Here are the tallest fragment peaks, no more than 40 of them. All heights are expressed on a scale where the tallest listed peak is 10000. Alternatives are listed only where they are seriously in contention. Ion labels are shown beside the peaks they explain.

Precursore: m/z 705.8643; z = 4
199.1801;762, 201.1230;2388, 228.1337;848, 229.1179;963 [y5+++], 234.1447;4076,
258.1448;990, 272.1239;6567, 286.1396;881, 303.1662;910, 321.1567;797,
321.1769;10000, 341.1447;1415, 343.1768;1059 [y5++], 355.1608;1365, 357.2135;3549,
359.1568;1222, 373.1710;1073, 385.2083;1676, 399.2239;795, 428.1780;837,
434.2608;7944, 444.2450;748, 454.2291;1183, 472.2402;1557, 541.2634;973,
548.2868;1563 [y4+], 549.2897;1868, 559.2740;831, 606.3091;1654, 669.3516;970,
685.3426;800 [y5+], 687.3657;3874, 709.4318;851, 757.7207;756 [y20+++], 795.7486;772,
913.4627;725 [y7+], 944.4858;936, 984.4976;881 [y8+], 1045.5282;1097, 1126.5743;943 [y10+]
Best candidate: GLEHLSLLKEDAEKMAAADLHELMR [probable, 90%]
PTMs: none; Formula: C121H202N34O39S2; Calculated mass: 2819.4310 Da; Backbone bonds with an ion: 6 of 24; Protein: Adenylylsulfate reductase, alpha subunit (apsA, Q8KE27); Location: 563-587; Taxon: Chlorobaculum tepidum

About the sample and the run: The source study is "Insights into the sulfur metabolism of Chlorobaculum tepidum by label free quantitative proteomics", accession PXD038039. The specimen is from Chlorobaculum tepidum TLS. The digestion used trypsin. These are HCD spectra.